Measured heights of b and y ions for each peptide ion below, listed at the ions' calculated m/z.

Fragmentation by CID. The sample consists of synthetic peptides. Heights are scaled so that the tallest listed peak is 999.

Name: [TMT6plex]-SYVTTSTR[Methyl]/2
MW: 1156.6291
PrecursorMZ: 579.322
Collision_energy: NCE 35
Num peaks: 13
189.135 360 y1
239.635 10 y4(2+)
290.182 100 y2
317.202 430 b1
377.214 80 y3
478.262 180 y4
480.266 999 b2
678.378 509 y6
680.382 559 b4
781.429 490 b5
841.441 679 y7
868.461 450 b6
969.509 400 b7

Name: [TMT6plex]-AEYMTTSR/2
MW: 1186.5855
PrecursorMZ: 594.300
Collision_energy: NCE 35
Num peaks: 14
175.119 180 y1
262.151 70 y2
298.147 20 y5(2+)
301.207 280 b1
363.199 70 y3
430.250 999 b2
444.200 30 y7(2+)
464.246 130 y4
724.354 869 b4
758.350 859 y6
825.401 609 b5
887.393 450 y7
926.449 350 b6
1013.481 410 b7

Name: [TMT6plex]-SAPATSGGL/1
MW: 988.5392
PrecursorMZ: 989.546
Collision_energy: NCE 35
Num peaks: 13
317.202 240 b1
333.177 10 y4
388.239 819 b2
434.225 80 y5
485.292 90 b3
505.262 20 y6
556.329 599 b4
602.314 999 y7
657.377 699 b5
673.352 360 y8
744.409 619 b6
801.430 480 b7
858.452 659 b8